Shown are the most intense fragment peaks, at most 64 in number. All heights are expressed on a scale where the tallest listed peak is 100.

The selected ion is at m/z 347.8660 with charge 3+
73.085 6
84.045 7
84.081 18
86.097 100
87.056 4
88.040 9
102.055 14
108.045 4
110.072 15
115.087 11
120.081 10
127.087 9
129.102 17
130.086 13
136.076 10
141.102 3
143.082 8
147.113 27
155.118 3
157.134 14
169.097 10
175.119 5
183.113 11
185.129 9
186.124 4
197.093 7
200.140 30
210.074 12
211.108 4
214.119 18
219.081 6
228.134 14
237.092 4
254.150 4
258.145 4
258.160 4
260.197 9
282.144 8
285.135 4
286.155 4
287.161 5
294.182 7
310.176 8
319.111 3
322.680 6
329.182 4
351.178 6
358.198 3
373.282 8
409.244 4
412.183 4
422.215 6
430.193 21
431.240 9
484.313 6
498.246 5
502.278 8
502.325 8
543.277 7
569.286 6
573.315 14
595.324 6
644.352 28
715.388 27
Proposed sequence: VNLAAAAHFK
Conf.: secure
PTMs: none | Calculated mass: 1040.5767 Da | Error: -0.5 ppm | Intensity explained: 65% | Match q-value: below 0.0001 | Neutral mass: 1040.576 Da
Interpreted peaks:
m/z 84.081: imm(K-NH3)
m/z 86.097: imm(L/I)
m/z 87.056: imm(N)
m/z 110.072: imm(H)
m/z 115.087: internal AA-CO
m/z 120.081: imm(F)
m/z 129.102: y1-H2O
m/z 130.086: y1-NH3
m/z 143.082: internal AA
m/z 147.113: y1
m/z 157.134: internal LA-CO
m/z 185.129: internal LA
m/z 186.124: a2
m/z 197.093: b2-NH3
m/z 200.140: internal NL-CO
m/z 214.119: b2
m/z 228.134: internal NL
m/z 285.135: internal HF
m/z 287.161: y5++
m/z 294.182: y2
m/z 310.176: b3-NH3
m/z 322.680: y6++
m/z 351.178: internal AAAH
m/z 358.198: y7++
m/z 431.240: y3
m/z 502.278: y4
m/z 573.315: y5
m/z 644.352: y6
m/z 715.388: y7

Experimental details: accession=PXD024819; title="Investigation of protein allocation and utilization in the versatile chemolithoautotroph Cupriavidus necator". Organism: Cupriavidus necator H16. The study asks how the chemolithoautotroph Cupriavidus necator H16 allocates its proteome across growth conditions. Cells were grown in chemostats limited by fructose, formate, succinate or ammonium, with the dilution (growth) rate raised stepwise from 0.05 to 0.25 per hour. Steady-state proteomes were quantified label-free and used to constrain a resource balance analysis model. Experimental condition: strain: H16 (DSM 428); genome: GCA_000009285.2; material: whole cells; setting: chemostat steady state; medium: minimal medium, ammonium limitation (fructose carbon source); dilution rate: 0.25 per hour. The proteins had been digested by trypsin. The fragmentation method was HCD, and the measurements were made on Q Exactive HF.